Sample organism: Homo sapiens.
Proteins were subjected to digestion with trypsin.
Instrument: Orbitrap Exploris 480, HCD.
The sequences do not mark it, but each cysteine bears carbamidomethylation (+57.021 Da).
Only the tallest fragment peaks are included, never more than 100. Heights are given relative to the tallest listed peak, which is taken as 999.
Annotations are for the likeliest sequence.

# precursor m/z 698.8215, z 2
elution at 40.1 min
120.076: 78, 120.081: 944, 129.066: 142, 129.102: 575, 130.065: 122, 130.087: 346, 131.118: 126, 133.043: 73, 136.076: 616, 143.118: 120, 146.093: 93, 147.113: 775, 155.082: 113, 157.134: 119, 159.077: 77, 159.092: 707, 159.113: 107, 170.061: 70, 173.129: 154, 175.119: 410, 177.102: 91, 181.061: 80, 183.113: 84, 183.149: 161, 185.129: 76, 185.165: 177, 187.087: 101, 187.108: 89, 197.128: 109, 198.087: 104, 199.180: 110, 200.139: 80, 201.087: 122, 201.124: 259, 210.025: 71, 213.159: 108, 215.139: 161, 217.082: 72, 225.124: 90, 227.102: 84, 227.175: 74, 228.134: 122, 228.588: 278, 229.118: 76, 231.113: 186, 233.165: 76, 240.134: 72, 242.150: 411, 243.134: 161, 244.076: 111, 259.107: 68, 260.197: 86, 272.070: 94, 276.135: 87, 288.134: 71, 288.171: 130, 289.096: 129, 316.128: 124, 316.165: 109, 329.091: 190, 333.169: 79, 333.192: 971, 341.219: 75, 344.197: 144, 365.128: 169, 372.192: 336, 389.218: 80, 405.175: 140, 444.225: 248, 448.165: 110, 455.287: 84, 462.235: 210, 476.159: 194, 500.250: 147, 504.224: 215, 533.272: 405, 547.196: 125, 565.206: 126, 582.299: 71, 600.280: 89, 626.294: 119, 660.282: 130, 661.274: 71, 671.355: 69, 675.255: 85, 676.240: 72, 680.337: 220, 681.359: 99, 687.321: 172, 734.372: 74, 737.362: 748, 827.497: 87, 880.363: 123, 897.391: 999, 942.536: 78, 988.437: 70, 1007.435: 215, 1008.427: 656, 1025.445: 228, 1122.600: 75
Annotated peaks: y1 +K at 147.113, y2 +W at 333.192, y3 +E at 462.235, y4 +A at 533.272, y5 +F at 680.337, y6 +G at 737.362, y7 +C at 897.391, y8 +Q at 1025.445, b2 +[-17.0265]-QF at 259.107, b3 +I at 372.192, b4 +Q at 500.250, b5 +C at 660.282, y1-H2O at 129.102, y1-NH3 at 130.087, y2-NH3 at 316.165, y3-H2O at 444.225, y7-NH3 at 880.363, y8-H2O at 1007.435, y8-NH3 at 1008.427, y8-H2O^2 at 504.224, a2 at 231.113, a3 at 344.197, int AE at 201.087, int IQ at 242.150, int GFA at 276.135, int EW-CO at 288.134, int QC at 289.096, int EW at 316.128, int CGF at 365.128, int FIQ at 389.218, int GFAE at 405.175, Imm-F at 120.081, Imm-C(cam) at 133.043, Imm-W at 159.092
First choice: [-17.0265]-QFIQCGFAEWK
Conf.: very strong
PTMs: cyclisation to pyroglutamate on the N-terminus; Molecular formula: C66H89N15O17S; Calculated mass: 1395.6282 Da; Precursor mass error: +0.2 ppm; Bond coverage: 9 of 10; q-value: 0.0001; Protein match: Centrosomal protein of 44 kDa (CEP44, Q9C0F1); Position in protein: 95-105; Organism: Homo sapiens